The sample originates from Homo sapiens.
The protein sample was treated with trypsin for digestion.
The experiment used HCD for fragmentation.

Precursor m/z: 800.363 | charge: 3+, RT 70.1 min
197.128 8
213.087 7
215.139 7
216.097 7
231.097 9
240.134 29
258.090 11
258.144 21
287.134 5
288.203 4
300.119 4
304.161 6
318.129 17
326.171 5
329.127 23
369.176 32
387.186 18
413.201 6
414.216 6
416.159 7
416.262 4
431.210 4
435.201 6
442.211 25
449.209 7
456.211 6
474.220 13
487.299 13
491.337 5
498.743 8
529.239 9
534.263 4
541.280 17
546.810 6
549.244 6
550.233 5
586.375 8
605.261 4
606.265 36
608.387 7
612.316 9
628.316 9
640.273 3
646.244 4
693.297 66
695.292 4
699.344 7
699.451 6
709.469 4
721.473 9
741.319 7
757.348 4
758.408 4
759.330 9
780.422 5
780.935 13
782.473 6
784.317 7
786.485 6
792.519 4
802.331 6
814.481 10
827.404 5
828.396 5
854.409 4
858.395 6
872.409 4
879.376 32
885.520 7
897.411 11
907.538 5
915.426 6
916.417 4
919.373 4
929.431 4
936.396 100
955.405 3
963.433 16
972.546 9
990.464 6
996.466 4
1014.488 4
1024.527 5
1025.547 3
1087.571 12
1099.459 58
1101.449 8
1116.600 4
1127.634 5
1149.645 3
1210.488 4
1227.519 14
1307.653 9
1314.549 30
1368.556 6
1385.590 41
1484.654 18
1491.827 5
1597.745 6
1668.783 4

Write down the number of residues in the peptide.
It has 21 residues.

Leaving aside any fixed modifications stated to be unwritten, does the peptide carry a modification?
Yes, carbamylation on the N-terminus and carbamidomethylation on C6.

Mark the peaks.
304.16 is y2 +ER, 435.20 is y3 +M, 549.24 is y4 +N, 606.27 is y5 +G, 693.30 is y6 +S, 879.38 is y7 +W, 936.40 is y8 +G, 1099.46 is y9 +Y, 550.23 is y9++, 1227.52 is y10 +Q, 1314.55 is y11 +S, 1385.59 is y12 +A, 1484.65 is y13 +V, 1597.75 is y14 +L, 1668.78 is y15 +A, 963.43 is y17++ +PC[+57.0215], 258.14 is b2 +[+43.0058]-LT, 387.19 is b3 +E, 474.22 is b4 +S, 802.33 is b7 +PC[+57.0215]A, 915.43 is b8 +L, 1014.49 is b9 +V, 287.13 is y2-NH3, 919.37 is y8-NH3, 1210.49 is y10-NH3, 605.26 is y10-H2O++, 1368.56 is y12-NH3, 240.13 is b2-H2O, 369.18 is b3-H2O, 456.21 is b4-H2O, 897.41 is b8-H2O, 213.09 is int(TE-H2O), 216.10 is int(SQ), 231.10 is int(TE), 258.09 is int(PC[+57.0215]), 300.12 is int(TES-H2O), 318.13 is int(TES), 329.13 is int(PC[+57.0215]A), 416.16 is int(SPC[+57.0215]A), 442.21 is int(PC[+57.0215]AL), 541.28 is int(PC[+57.0215]ALV), 612.32 is int(PC[+57.0215]ALVA)

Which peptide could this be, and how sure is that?
[+43.0058]-LTESPC[+57.0215]ALVASQYGWSGNMER (prob. 99%)

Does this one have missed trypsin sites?
None present.